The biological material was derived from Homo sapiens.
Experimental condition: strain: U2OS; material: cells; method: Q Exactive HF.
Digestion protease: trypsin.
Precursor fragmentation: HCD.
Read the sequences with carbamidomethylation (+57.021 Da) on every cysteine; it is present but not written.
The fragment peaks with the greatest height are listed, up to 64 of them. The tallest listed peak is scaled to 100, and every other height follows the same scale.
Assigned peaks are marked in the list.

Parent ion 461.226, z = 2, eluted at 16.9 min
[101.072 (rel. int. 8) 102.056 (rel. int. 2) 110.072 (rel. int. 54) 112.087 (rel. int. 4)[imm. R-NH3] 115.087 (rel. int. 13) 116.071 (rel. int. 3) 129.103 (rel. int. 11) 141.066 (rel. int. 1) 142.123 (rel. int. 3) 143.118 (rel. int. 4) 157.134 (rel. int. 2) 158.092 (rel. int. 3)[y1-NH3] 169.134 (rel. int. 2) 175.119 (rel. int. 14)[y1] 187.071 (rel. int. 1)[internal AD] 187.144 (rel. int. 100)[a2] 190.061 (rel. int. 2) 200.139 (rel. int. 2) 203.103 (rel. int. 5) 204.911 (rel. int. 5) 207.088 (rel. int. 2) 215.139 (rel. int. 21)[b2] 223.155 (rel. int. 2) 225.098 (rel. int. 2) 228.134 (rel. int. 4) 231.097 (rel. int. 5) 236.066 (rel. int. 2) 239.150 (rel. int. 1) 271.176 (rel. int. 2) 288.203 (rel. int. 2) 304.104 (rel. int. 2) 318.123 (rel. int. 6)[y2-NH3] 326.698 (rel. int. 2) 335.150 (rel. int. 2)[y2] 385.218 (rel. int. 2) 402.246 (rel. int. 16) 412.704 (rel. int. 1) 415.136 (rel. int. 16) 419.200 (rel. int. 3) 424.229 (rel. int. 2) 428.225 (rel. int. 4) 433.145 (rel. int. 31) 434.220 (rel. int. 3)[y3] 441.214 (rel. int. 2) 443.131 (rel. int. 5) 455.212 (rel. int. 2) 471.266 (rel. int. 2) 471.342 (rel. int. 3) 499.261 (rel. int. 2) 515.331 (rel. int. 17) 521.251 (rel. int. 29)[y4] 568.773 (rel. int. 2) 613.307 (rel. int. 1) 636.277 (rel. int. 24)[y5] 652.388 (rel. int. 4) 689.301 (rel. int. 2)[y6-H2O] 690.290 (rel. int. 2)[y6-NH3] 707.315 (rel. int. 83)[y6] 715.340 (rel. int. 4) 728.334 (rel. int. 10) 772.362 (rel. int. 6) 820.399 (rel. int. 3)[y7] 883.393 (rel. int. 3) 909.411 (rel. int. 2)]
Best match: TLADSVCR, firm
Modifications: only the fixed ones | Elemental formula: C36H64N12O14S | Explained intensity: 51% | Backbone bonds with an ion: 7 of 7 | Protein: Protein Jade-1 (JADE1, Q6IE81) | Residues: 133-140 | Species: Homo sapiens | Order not shown by the fragments: none